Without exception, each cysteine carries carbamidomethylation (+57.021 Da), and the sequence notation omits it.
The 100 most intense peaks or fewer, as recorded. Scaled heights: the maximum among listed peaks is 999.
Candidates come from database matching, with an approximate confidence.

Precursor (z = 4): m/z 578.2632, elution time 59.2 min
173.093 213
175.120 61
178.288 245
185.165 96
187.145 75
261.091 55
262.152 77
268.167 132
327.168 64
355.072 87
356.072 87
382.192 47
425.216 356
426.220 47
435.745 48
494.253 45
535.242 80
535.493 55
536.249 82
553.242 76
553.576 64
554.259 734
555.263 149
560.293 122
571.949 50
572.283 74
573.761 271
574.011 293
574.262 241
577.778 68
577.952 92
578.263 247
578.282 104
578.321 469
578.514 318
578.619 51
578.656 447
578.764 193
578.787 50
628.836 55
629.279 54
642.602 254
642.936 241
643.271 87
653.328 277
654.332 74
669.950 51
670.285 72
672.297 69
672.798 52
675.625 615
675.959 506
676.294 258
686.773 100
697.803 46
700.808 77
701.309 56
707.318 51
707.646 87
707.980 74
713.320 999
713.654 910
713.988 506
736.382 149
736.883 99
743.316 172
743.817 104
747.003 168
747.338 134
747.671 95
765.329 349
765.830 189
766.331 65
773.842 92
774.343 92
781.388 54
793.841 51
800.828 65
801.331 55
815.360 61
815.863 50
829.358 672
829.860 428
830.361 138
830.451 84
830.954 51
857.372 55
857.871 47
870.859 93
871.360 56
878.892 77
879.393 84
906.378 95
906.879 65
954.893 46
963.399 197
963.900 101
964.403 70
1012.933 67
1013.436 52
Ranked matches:
- ATIVNAGSSDFLEGEQVEYSR + a calcium ion in place of two protons (+37.947 Da) (site open) (fairly high)
Species: Escherichia coli; Neutral mass: 2309.024 Da
Annotation: 175.120 y1 +R | 262.152 y2 +S | 425.216 y3 +Y | 554.259 y4 +E | 653.328 y5 +V | 327.168 y5++ | 781.388 y6 +Q | 870.859 y15++ | 906.378 y16++ +A | 963.399 y17++ +N | 1012.933 y18++ +V | 535.242 y19++++ +I | 173.093 b2 +AT | 536.249 y4-H2O | 382.192 y6-H2O++ | 268.167 b3-H2O | 573.761 precursor-H2O++++ | 574.011 precursor-NH3++++ | 578.263 precursor++++ | 426.220 y3 isotope | 535.493 y19++++ isotope | 555.263 y4 isotope | 574.262 precursor-NH3++++ isotope | 578.514 precursor++++ isotope | 578.764 precursor++++ 2nd isotope | 654.332 y5 isotope | 871.360 y15++ isotope | 906.879 y16++ isotope | 963.900 y17++ isotope | 964.403 y17++ 2nd isotope | 1013.436 y18++ isotope

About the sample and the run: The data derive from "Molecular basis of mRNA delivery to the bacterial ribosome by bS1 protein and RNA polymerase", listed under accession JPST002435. The sample derives from Escherichia coli. The sample: fraction: peptide SEC fraction 8. The proteins were cleaved with trypsin. The spectra come from Orbitrap Fusion Lumos, and fragmentation was by HCD.